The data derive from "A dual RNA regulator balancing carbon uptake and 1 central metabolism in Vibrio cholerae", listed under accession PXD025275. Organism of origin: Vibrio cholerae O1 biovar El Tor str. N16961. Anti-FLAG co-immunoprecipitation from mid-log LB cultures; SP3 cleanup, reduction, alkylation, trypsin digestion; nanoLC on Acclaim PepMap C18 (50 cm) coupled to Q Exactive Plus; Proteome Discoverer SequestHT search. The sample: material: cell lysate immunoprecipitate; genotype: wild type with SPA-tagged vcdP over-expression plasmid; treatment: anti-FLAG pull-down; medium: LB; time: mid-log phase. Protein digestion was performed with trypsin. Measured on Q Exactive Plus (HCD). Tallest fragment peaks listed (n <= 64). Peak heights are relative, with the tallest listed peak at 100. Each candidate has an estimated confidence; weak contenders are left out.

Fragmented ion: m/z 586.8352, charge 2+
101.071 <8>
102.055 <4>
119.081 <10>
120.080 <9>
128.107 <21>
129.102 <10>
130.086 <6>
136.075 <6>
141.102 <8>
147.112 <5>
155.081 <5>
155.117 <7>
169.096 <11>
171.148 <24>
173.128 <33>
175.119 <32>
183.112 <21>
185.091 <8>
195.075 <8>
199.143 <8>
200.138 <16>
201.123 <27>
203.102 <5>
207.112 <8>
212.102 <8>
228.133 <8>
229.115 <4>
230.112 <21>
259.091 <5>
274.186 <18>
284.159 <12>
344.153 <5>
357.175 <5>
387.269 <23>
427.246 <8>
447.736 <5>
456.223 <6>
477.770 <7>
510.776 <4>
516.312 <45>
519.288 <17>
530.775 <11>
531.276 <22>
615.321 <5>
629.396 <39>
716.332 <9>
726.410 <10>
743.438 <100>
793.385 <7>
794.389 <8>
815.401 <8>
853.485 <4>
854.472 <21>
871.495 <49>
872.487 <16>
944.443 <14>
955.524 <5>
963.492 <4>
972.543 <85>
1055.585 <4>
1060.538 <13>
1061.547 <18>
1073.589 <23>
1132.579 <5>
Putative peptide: VTTQNLEIVR (confidence 99%)
Formula: C50H89N15O17 | Theoretical neutral mass: 1171.6561 Da | Error: -0.2 ppm | From protein: Large ribosomal subunit protein uL3 (rplC, Q9KNY4) | Measured neutral mass: 1171.656 Da
Ion assignments:
101.071 <8> <immonium Q>
102.055 <4> <immonium E>
119.081 <10> <?>
120.080 <9> <?>
128.107 <21> <?>
129.102 <10> <?>
130.086 <6> <?>
136.075 <6> <?>
141.102 <8> <?>
147.112 <5> <?>
155.081 <5> <?>
155.117 <7> <?>
169.096 <11> <?>
171.148 <24> <?>
173.128 <33> <a2>
175.119 <32> <y1>
183.112 <21> <b2-18>
185.091 <8> <int TT-18>
195.075 <8> <?>
199.143 <8> <?>
200.138 <16> <int NL-28>
201.123 <27> <b2>
203.102 <5> <int TT>
207.112 <8> <?>
212.102 <8> <int TQ-18>
228.133 <8> <int NL>
229.115 <4> <?>
230.112 <21> <int TQ>
259.091 <5> <?>
274.186 <18> <y2>
284.159 <12> <b3-18>
344.153 <5> <int TQN>
357.175 <5> <int NLE>
387.269 <23> <y3>
427.246 <8> <y7-18^2+>
447.736 <5> <?>
456.223 <6> <?>
477.770 <7> <y8-18^2+>
510.776 <4> <?>
516.312 <45> <y4>
519.288 <17> <?>
530.775 <11> <?>
531.276 <22> <?>
615.321 <5> <?>
629.396 <39> <y5>
716.332 <9> <?>
726.410 <10> <y6-17>
743.438 <100> <y6>
793.385 <7> <?>
794.389 <8> <?>
815.401 <8> <?>
853.485 <4> <y7-18>
854.472 <21> <y7-17>
871.495 <49> <y7>
872.487 <16> <?>
944.443 <14> <?>
955.524 <5> <y8-17>
963.492 <4> <?>
972.543 <85> <y8>
1055.585 <4> <y9-18>
1060.538 <13> <?>
1061.547 <18> <?>
1073.589 <23> <y9>
1132.579 <5> <?>